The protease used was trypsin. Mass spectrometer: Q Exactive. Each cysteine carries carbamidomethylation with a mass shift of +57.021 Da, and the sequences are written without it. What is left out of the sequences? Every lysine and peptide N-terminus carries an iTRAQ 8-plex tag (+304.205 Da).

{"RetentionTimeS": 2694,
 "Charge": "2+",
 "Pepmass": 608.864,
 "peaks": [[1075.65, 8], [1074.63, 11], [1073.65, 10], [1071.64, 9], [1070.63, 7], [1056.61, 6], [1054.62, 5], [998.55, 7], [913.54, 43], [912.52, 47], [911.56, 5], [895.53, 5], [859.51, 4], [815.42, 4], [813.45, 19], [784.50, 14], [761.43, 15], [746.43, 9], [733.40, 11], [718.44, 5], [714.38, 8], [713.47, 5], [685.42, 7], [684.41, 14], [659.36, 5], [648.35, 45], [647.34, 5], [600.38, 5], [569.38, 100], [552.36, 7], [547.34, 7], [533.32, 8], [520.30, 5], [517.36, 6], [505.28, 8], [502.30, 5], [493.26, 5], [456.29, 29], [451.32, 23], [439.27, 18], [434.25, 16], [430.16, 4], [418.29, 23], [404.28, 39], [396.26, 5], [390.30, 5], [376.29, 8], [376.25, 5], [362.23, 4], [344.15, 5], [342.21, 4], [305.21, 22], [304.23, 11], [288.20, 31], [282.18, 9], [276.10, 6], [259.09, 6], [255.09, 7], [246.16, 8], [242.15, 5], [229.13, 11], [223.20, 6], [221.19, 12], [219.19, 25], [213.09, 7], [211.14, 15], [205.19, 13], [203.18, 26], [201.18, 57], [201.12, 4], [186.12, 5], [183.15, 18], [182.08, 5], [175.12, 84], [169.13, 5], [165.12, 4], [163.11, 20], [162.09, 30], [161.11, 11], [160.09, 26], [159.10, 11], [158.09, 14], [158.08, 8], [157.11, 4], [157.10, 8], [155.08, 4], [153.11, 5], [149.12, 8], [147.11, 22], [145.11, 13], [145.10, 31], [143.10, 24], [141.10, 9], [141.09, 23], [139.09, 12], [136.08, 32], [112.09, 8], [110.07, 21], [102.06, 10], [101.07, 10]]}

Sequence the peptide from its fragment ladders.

Charge 2+ and m/z 608.864 put the neutral mass of the precursor at 1215.713 Da.

y series, read from the C-terminus, beginning at water plus a proton (19.018):
y1 175.12: +156.10 = R
y2 246.16: +71.04 = A
y4 456.29: +210.13 = perhaps L/I + P (order unknown)
y5 569.38: +113.09 = L/I
y6 684.41: +115.03 = D
y7 813.45: +129.04 = E
Taking the last y ion from MH+ leaves 403.27 = V with the terminal +304.21

b series read N-terminus first; origin at a proton (1.007):
b1 404.28: +403.27 = V with the terminal +304.21
b2 533.32: +129.04 = E
b3 648.35: +115.03 = D
b4 761.43: +113.08 = L/I

These singly charged ions give only part of the sequence: VEDL[210.13 Da]AR. L is written for L/I.

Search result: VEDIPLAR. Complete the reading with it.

210.13: PL, 210.137 by calculation
The whole peptide comes to 1215.713 Da, against 1215.713 measured.

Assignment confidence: 99%
Peak labels: y5 (569.38), y1 (175.12), b3 (648.35), b1 (404.28), y4 (456.29), y7 (813.45), y4-NH3 (439.27), b4 (761.43), y1-NH3 (158.09), y6 (684.41), y2-NH3 (229.13), imm. E (102.06), int PLA (282.18), b2 (533.32), imm. R-NH3 (112.09), y2 (246.16), a1 (376.29), y1-H2O (157.11), y3-NH3 (342.21)
Likely co-fragmented peptide: EAIQLIAR [z=2] - y5 (600.38), y6 (713.47), b4 (746.43), y7 (784.50), b5 (859.51)